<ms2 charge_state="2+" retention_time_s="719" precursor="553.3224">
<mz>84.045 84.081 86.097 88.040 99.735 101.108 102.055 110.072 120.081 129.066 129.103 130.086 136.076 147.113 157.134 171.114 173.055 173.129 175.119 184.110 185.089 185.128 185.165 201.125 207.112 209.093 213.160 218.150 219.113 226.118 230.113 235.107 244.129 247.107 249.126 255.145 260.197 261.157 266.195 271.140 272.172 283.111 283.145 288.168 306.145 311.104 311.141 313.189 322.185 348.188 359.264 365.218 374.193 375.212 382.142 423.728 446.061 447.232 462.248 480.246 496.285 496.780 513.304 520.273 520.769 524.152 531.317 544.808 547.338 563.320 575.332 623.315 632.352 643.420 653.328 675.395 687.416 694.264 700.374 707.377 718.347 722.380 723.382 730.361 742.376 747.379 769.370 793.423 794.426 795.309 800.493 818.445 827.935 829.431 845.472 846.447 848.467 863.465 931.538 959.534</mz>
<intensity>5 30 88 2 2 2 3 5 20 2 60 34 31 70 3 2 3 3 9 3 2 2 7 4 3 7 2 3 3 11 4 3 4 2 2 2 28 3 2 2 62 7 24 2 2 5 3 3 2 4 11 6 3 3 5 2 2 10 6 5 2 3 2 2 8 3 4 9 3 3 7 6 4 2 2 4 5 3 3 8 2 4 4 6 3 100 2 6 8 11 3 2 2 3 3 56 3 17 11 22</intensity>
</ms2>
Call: RYAAIGDVIK
Est. probability: 95%
Elemental formula: C50H84N14O14
Share of listed intensity explained: 63%
Bond coverage: 6 of 9
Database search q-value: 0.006
Order not fixed by the main ion series: R1-A4
Annotation: 84.081 = imm. K-NH3, 86.097 = imm. L/I, 88.040 = imm. D, 101.108 = imm. K, 129.103 = y_1-H2O+, 130.086 = y_1-NH3+, 136.076 = imm. Y, 147.113 = y_1+, 157.134 = internal AI-CO, 171.114 = internal IG, 173.055 = internal GD, 185.128 = internal AI, 185.165 = internal VI-CO, 207.112 = internal YA-CO, 213.160 = internal VI, 235.107 = internal YA, 260.197 = y_2+, 288.168 = b_5++, 306.145 = internal YAA, 313.189 = internal AAIG, 359.264 = y_3+, 374.193 = b_7++, 423.728 = b_8++, 462.248 = b_4+, 513.304 = y_5-H2O+, 531.317 = y_5+, 544.808 = prec-NH3++, 547.338 = a_5+, 575.332 = b_5+, 632.352 = b_6+, 730.361 = b_7-NH3+, 747.379 = b_7+, 829.431 = b_8-NH3+, 846.447 = b_8+, 931.538 = a_9+, 959.534 = b_9+
Likely also present: M[+15.9949]YAVFQSGGK (2+), giving 261.157 = y_3+, 311.104 = b_2+, 348.188 = y_4+, 382.142 = b_3+, 623.315 = y_6+, 722.380 = y_7+, 793.423 = y_8+

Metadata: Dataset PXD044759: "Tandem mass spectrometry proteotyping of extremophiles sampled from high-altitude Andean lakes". Environmental isolates cultivated from high-altitude Andean lakes were identified by tandem mass spectrometry proteotyping and compared with 16S rRNA gene sequencing. This dataset holds the shotgun proteome of isolate SS13, a potential new genus related to Chromatiaceae/Alteromonadaceae, searched against a Rheinheimera pan-proteome and its own genome-derived database. The sample: organism: unclassified Chromatiaceae bacterium; strain: isolate SS13; material: cells. Digestion enzyme: trypsin. Instrument for these spectra: Q Exactive HF.